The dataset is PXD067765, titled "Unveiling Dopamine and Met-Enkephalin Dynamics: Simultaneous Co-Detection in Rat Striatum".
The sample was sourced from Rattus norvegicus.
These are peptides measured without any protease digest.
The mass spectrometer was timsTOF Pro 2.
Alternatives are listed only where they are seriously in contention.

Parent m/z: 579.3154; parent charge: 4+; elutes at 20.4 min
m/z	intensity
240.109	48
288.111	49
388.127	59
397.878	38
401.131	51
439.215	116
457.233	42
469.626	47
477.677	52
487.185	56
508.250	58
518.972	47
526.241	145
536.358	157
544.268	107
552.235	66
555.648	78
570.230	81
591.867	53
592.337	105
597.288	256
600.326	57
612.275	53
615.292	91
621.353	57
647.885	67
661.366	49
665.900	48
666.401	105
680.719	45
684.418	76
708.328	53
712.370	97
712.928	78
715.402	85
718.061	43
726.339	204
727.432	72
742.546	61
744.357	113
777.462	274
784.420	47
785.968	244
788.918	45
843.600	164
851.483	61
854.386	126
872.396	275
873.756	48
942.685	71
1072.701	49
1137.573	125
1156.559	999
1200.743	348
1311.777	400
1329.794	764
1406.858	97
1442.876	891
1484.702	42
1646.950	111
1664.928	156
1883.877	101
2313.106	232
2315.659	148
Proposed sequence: EQKASAEQIEEEVTKLLKLK
Reliability: 0.99
Not ruled out: nothing close
Mods: none
Molecular formula: C101H176N26O35
Error: -20.1 ppm
Share of listed intensity explained: 54%
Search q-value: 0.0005
Protein: Histidine--tRNA ligase, cytoplasmic (Hars1, Q4QQV4)
Measured neutral mass: 2313.232 Da
Explained peaks:
240.109	48	none
288.111	49	none
388.127	59	internal EEE
397.878	38	none
401.131	51	none
439.215	116	b4-H2O
457.233	42	b4
469.626	47	none
477.677	52	none
487.185	56	none
508.250	58	none
518.972	47	none
526.241	145	none
536.358	157	y9++
544.268	107	b5
552.235	66	none
555.648	78	none
570.230	81	none
591.867	53	y10-H2O++
592.337	105	none
597.288	256	b6-H2O
600.326	57	none
612.275	53	none
615.292	91	b6
621.353	57	none
647.885	67	none
661.366	49	none
665.900	48	none
666.401	105	none
680.719	45	none
684.418	76	none
708.328	53	none
712.370	97	none
712.928	78	y12-H2O++
715.402	85	none
718.061	43	none
726.339	204	b7-H2O
727.432	72	none
742.546	61	y6
744.357	113	b7
777.462	274	y13-NH3++
784.420	47	none
785.968	244	y13++
788.918	45	none
843.600	164	y7
851.483	61	none
854.386	126	b8-H2O
872.396	275	b8
873.756	48	none
942.685	71	y8
1072.701	49	none
1137.573	125	none
1156.559	999	none
1200.743	348	y10
1311.777	400	y11-H2O
1329.794	764	y11
1406.858	97	none
1442.876	891	y12
1484.702	42	none
1646.950	111	none
1664.928	156	none
1883.877	101	none
2313.106	232	none
2315.659	148	none